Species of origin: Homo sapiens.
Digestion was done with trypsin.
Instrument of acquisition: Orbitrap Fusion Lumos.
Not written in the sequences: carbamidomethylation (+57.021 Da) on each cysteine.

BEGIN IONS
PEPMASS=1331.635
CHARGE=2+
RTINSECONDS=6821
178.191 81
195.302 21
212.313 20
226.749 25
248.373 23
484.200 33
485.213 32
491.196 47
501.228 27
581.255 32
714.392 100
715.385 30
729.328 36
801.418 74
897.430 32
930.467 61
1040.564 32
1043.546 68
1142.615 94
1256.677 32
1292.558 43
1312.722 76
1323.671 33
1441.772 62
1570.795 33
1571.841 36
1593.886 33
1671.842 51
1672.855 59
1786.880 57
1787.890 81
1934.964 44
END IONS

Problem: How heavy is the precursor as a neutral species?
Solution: Taking the proton mass 1.00728 off the m/z and then multiplying by 2 gives 2661.255 Da.

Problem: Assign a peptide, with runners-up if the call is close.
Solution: TGIDNPMFDTEEGIVLESPHYAVK
Certainty: 99%
Also possible: none close

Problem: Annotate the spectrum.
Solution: 484.20 -> b5-NH3+, 485.21 -> int(SPHY), 491.20 -> int(PMFD), 501.23 -> b5+, 581.26 -> b6-NH3+, 714.39 -> y6+, 729.33 -> b7+, 801.42 -> y7+, 930.47 -> y8+, 1043.55 -> y9+, 1142.62 -> y10+, 1312.72 -> y12+, 1441.77 -> y13+, 1570.80 -> y14+, 1671.84 -> y15+, 1672.86 -> y15+ isotope, 1786.88 -> y16+, 1787.89 -> y16+ isotope